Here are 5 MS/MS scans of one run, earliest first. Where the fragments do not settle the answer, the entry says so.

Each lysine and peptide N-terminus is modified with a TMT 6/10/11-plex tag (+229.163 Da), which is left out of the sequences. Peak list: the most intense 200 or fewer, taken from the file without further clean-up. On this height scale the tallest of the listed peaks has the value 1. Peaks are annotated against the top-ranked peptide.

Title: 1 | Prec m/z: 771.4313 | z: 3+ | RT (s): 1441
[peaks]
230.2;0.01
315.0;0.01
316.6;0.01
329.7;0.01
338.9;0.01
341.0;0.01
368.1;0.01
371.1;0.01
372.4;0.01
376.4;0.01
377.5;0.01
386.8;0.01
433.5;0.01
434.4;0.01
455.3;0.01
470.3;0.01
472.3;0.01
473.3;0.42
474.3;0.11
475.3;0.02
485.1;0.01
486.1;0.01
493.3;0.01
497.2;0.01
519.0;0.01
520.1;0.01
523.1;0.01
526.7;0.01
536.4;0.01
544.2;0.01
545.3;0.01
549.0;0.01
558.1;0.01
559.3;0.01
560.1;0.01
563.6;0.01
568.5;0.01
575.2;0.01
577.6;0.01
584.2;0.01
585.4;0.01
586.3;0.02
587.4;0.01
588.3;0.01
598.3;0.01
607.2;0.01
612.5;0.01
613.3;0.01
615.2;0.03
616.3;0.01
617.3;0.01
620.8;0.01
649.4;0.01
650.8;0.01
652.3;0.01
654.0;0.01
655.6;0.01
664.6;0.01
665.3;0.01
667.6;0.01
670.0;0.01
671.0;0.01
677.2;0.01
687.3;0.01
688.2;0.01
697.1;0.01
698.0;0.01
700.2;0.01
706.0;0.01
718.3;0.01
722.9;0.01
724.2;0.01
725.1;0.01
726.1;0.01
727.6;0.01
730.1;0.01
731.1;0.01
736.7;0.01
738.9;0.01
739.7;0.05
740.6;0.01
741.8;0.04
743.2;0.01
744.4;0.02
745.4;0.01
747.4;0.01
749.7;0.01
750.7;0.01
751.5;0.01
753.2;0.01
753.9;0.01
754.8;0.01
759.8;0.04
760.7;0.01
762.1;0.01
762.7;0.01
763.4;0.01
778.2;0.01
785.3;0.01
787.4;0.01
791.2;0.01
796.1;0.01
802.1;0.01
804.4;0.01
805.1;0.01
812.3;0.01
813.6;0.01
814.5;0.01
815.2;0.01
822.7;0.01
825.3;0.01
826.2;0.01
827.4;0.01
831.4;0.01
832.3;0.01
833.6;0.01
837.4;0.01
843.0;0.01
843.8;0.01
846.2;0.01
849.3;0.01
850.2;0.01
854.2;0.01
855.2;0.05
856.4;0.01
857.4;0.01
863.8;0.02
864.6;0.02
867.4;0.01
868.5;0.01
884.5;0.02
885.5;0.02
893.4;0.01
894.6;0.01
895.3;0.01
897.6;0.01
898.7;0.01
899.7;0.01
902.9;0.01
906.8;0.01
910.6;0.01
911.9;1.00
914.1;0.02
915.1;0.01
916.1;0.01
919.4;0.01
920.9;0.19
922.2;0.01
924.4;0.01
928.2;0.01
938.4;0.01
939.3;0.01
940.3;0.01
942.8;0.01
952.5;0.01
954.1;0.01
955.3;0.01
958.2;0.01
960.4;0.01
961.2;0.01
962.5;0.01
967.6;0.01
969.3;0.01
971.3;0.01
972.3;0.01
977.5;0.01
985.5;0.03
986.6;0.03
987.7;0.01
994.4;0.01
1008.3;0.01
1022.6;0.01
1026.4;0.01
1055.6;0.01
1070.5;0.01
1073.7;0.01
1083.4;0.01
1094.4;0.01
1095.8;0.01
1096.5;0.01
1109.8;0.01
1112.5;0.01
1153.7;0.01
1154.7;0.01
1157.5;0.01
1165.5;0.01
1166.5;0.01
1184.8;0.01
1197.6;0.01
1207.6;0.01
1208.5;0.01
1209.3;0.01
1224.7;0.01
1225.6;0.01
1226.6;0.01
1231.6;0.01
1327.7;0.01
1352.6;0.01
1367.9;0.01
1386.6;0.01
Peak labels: 473.3 y2 or b3 | 615.2 b5 | 616.3 b5 isotope | 884.5 b8 | 885.5 b8 isotope | 920.9 y17++ or b18++ | 985.5 b9
Likeliest peptide: AATAAPTATPAAQESGTIPK 85%
Modifications: only the fixed ones; Precursor error: -3.0 ppm; Cleavages seen: 3 of 19

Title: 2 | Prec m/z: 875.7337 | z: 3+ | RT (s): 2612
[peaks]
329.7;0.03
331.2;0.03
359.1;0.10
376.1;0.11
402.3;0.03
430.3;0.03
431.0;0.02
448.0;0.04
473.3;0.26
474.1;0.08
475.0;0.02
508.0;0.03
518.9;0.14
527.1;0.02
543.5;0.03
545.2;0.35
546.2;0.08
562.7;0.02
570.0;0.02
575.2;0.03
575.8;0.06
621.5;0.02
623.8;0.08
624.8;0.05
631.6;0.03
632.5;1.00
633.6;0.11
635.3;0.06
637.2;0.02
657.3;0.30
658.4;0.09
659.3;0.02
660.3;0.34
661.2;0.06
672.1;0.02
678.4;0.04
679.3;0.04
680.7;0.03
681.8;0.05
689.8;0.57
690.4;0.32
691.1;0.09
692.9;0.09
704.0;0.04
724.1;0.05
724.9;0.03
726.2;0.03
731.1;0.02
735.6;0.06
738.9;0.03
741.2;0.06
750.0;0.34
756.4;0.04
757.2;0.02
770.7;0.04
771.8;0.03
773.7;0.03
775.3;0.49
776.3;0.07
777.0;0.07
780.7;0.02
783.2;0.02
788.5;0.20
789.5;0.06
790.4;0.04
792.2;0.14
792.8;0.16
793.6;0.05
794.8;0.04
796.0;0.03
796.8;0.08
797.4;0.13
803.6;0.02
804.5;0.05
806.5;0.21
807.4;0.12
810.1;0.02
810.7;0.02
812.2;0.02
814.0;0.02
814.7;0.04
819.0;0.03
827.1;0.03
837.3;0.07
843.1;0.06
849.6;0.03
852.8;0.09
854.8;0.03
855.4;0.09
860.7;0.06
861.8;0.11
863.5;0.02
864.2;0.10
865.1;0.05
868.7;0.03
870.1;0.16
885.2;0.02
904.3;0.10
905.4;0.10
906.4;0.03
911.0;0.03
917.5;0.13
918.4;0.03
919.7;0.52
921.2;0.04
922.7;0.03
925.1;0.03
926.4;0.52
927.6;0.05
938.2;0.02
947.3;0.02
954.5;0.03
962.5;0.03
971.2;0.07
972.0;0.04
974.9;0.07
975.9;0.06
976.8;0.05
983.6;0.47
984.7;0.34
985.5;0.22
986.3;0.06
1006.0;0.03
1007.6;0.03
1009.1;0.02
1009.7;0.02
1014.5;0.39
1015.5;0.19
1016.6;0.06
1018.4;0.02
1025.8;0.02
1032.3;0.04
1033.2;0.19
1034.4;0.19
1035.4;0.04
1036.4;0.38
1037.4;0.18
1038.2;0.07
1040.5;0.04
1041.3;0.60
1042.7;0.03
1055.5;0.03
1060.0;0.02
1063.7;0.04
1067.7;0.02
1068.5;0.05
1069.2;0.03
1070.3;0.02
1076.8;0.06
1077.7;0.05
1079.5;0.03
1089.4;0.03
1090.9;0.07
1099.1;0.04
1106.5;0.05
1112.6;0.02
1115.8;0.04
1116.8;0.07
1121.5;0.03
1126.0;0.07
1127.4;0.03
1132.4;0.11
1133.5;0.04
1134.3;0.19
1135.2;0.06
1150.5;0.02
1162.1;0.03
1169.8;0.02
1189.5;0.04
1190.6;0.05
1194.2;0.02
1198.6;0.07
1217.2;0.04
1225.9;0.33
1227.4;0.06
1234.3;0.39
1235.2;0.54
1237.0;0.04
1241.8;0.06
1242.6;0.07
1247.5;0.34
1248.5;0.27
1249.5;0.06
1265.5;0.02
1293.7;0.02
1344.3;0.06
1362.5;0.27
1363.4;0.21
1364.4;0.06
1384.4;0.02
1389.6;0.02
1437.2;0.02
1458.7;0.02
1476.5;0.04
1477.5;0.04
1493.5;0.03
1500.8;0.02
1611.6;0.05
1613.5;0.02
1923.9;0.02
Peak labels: 331.2 a1 | 359.1 b1 | 376.1 y1 | 430.3 b2 | 473.3 y2 | 545.2 b3 | 546.2 b3 isotope | 657.3 y4 | 658.4 y4 isotope | 660.3 b4 | 661.2 b4 isotope | 689.8 y10++ | 692.9 b10++ | 750.0 b11++ | 775.3 b5 | 776.3 b5 isotope | 788.5 y5 | 789.5 y5 isotope | 806.5 b12++ | 852.8 y13-NH3++ or y13-H2O++ | 861.8 y13++ | 870.1 p-H2O+++ | 904.3 b6 | 917.5 y6 | 918.4 y6 isotope | 919.7 b14++ | 926.4 y14++ | 983.6 y15++ | 1014.5 y7 | 1015.5 y7 isotope | 1033.2 b7 or b16++ | 1041.3 y16++ | 1132.4 b8 | 1133.5 b8 isotope | 1134.3 y18++ | 1247.5 b9 | 1248.5 b9 isotope | 1384.4 b10 | 1611.6 b12
Likeliest peptide: EADDDEEVDDNIPEMPSPK plus a sodium ion in place of a proton (+21.982 Da), site not determined 90%

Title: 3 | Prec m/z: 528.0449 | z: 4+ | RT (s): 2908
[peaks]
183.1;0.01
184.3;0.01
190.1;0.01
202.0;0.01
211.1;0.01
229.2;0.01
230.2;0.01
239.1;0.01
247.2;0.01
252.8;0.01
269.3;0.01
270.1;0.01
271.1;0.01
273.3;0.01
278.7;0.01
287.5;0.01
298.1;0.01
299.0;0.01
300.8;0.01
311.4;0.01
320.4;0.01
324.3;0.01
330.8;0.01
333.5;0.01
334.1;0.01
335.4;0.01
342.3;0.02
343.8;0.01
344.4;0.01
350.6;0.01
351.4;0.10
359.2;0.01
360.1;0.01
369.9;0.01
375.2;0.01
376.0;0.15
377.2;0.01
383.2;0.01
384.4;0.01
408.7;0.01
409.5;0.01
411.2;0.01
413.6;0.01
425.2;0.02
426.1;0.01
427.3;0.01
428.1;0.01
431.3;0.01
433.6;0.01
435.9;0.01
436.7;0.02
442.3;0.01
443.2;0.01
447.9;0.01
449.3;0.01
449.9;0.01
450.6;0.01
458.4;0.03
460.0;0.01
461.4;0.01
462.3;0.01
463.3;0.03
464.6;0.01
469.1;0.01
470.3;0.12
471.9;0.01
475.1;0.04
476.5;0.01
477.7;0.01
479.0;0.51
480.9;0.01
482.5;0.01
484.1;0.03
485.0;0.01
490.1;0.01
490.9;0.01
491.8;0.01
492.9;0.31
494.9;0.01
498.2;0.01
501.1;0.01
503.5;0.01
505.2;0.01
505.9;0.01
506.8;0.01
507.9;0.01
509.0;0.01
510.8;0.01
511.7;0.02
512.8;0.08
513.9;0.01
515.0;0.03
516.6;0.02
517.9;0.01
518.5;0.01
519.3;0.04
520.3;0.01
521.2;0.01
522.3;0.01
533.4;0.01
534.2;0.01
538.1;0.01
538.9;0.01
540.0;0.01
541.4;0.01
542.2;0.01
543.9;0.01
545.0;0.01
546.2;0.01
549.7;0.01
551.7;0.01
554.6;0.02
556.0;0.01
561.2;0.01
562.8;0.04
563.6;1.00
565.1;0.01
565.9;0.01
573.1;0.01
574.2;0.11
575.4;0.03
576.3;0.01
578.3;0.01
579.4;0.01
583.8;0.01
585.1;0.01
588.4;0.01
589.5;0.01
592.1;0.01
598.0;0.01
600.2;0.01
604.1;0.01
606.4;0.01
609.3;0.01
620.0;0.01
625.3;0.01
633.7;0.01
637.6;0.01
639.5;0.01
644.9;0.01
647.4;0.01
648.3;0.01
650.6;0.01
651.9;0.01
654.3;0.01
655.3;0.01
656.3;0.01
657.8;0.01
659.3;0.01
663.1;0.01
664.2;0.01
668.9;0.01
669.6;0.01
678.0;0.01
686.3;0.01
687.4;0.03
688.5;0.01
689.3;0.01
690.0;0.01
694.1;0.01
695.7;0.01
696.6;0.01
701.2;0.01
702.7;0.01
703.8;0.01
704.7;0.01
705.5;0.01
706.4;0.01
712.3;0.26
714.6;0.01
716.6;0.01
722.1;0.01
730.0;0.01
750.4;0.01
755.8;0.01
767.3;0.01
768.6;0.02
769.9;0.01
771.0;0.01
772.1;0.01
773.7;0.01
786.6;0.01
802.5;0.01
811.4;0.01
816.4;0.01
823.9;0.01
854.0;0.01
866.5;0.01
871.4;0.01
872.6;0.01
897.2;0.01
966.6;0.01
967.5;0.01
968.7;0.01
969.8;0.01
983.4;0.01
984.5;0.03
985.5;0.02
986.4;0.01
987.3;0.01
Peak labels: 351.4 y4++ | 376.0 y8+++ or y1 | 458.4 y6++ | 463.3 y2 | 475.1 y11+++ | 492.9 b7++ | 512.8 y12+++ | 515.0 y7++ | 563.6 y8++ | 574.2 b3 | 575.4 b3 isotope | 687.4 b4 | 688.5 b4 isotope | 712.3 y11++ | 768.6 y12++ | 984.5 b7 | 985.5 b7 isotope
Likeliest peptide: ETNLDS(-18.01)LPLVDTHSK 50% / ETNLD(-18.01)SLPLVDTHSK 35%

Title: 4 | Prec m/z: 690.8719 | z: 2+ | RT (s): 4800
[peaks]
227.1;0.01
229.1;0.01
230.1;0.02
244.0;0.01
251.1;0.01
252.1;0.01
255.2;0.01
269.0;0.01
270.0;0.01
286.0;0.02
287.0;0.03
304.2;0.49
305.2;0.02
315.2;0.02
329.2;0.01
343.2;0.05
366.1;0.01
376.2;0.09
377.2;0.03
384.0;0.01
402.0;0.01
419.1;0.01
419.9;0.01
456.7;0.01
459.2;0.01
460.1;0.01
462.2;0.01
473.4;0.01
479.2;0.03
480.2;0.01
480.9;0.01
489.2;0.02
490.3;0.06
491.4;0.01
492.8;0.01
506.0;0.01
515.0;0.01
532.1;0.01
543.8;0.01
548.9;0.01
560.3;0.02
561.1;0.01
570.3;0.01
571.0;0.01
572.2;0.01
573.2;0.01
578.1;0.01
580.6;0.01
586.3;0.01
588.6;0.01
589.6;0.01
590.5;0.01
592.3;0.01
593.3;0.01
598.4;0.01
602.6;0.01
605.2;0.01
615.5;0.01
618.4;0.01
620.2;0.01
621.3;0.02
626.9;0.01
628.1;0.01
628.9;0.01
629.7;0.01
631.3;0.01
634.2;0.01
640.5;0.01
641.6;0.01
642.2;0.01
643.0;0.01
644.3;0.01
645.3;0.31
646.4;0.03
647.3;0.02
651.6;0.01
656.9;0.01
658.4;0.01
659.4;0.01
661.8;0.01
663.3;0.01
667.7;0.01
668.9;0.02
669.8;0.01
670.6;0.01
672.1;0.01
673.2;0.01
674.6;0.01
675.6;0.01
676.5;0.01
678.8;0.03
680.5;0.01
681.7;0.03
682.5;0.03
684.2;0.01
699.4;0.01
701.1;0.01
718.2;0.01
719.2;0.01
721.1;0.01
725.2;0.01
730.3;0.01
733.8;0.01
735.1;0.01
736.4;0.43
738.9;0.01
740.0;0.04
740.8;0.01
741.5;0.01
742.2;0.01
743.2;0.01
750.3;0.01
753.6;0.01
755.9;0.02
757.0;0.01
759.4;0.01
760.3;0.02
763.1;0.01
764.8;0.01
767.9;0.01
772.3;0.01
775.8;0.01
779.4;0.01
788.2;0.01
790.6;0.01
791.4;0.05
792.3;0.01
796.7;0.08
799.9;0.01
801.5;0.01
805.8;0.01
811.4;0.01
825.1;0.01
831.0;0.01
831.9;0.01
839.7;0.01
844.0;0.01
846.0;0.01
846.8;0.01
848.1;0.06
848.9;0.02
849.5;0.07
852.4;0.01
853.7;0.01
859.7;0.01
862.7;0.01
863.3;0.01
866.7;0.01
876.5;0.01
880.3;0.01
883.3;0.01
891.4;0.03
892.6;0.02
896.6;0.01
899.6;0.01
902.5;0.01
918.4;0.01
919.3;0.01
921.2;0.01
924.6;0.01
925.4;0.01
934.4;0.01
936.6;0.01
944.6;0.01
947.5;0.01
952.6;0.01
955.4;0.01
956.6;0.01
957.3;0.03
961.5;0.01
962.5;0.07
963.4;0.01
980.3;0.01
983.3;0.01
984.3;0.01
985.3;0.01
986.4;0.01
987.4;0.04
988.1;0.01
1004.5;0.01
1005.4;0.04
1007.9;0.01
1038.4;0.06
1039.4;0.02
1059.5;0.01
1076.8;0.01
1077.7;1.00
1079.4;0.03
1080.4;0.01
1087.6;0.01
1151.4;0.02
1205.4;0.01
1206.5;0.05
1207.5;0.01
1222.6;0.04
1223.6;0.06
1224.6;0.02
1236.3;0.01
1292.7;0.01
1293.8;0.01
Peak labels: 287.0 y2-NH3 | 304.2 y2 | 343.2 b1 | 490.3 b2 | 491.4 b2 isotope | 621.3 b3 | 645.3 y5 | 646.4 y5 isotope | 736.4 b4 | 849.5 b5 | 891.4 y7 | 892.6 y7 isotope | 962.5 b6 | 963.4 b6 isotope | 1038.4 y8 | 1039.4 y8 isotope | 1077.7 b7 | 1206.5 b8 | 1207.5 b8 isotope
Likeliest peptide: LFMDLLDER 99%
Modifications: only the fixed ones; Precursor error: -2.1 ppm; Cleavages seen: 8 of 8

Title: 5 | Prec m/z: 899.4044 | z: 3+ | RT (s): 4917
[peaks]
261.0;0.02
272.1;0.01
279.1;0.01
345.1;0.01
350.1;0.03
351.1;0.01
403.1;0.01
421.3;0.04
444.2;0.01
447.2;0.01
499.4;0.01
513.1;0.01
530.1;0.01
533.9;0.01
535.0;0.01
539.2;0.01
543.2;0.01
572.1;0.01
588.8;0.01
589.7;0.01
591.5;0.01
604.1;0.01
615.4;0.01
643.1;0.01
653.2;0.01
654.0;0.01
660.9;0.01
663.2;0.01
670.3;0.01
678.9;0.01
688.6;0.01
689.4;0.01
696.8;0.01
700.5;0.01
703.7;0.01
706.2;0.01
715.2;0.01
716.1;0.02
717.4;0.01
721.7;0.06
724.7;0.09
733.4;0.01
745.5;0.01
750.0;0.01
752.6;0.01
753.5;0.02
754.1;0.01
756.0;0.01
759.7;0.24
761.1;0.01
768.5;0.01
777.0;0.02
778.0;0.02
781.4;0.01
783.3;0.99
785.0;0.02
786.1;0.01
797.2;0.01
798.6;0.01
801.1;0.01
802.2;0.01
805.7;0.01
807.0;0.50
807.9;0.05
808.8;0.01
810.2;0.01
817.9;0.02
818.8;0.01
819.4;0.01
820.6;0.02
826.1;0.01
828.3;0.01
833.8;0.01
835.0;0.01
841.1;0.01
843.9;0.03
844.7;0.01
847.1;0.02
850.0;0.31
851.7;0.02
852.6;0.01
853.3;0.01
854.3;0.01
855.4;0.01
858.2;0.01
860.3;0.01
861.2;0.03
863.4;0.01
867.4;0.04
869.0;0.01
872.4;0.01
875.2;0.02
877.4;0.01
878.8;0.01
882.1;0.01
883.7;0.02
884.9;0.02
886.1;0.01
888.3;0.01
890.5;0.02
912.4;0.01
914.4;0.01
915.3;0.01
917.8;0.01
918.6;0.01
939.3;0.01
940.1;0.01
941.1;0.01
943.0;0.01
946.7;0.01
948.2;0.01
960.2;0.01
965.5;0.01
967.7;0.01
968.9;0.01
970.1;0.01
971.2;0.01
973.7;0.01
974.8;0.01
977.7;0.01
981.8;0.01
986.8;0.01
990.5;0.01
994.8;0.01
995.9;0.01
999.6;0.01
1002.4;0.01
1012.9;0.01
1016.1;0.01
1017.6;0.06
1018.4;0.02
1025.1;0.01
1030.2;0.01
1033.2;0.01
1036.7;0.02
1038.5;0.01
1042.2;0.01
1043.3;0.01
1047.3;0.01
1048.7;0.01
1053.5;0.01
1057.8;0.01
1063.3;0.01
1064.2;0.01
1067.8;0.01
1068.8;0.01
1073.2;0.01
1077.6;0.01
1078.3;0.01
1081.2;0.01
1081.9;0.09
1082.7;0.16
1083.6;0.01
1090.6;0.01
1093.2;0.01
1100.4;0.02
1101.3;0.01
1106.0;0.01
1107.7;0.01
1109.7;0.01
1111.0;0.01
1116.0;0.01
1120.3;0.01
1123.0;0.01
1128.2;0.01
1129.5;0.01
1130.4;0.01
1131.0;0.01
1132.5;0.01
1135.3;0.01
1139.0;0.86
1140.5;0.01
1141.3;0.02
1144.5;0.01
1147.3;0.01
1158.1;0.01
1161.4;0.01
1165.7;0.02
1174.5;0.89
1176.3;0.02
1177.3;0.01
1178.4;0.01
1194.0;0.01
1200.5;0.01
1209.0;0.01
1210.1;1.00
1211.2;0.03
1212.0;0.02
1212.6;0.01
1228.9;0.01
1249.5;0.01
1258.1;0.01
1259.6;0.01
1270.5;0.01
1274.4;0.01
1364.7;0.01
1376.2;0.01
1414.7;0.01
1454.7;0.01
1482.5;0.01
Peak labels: 261.0 y2-H2O | 350.1 y3 | 351.1 y3 isotope | 421.3 y4 | 724.7 b11++ | 1017.6 b16++ | 1081.9 b17++ | 1139.0 b18++ | 1174.5 b19++
Likeliest peptide: QQMAEEMVEAAGEDERELAAEM 85%
Modifications: only the fixed ones; Precursor error: -2.4 ppm; Cleavages seen: 5 of 21

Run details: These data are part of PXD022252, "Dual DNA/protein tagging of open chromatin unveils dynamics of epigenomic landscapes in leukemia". The sample under study is from Homo sapiens. Sample details: material: nuclear lysate; extract: streptavidin enrichment of biotin-tagged chromatin proteins. Digestion of the proteins employed trypsin. The instrument was LTQ Orbitrap, and the fragmentation method was CID. Low-resolution MS/MS; allow 0.5 m/z on fragment masses.